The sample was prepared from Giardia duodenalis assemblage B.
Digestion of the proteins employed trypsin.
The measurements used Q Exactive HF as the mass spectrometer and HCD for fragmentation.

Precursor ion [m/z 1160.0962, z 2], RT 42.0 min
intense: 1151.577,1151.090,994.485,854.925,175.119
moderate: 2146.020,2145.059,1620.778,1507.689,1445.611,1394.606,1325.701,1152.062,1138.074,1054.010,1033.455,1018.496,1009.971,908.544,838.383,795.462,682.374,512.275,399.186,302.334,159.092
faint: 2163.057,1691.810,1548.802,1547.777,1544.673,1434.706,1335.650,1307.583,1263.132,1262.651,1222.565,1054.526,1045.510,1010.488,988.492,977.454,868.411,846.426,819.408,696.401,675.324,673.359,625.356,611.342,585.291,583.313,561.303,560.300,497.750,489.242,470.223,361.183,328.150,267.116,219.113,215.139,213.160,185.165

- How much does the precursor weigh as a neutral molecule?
  (m/z − 1.00728) × 2 = 2318.178 Da.

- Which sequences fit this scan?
  - VLAPTEAIISTNDRYWQGER - fairly high

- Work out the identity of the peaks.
  159.092 is immonium W; 175.119 is y1; 185.165 is a2; 213.160 is b2; 328.150 is internal PTE; 361.183 is y3; 399.186 is internal APTE; 489.242 is y4; 512.275 is internal PTEAI; 611.342 is b6; 625.356 is internal PTEAII; 675.324 is y5; 682.374 is b7; 795.462 is b8; 819.408 is y13 2+; 838.383 is y6; 854.925 is y14 2+; 908.544 is b9; 977.454 is y7-NH3; 994.485 is y7; 1009.971 is y17-NH3 2+; 1018.496 is y17 2+; 1045.510 is y18-NH3 2+; 1054.010 is y18 2+; 1151.090 is precursor-H2O 2+; 1151.577 is precursor-NH3 2+; 1307.583 is y10-NH3; 1325.701 is b13; 1394.606 is y11-NH3; 1507.689 is y12-NH3; 1620.778 is y13-NH3; 1691.810 is y14-NH3; 2145.059 is b19

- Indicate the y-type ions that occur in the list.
  y1, y3, y4, y5, y6, y7, y13, y14, y17 and y18.

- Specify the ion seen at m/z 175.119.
  That peak, m/z 175.119, is y1: the last residue (R), charge 1+.

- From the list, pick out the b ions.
  b2, b6, b7, b8, b9, b13 and b19.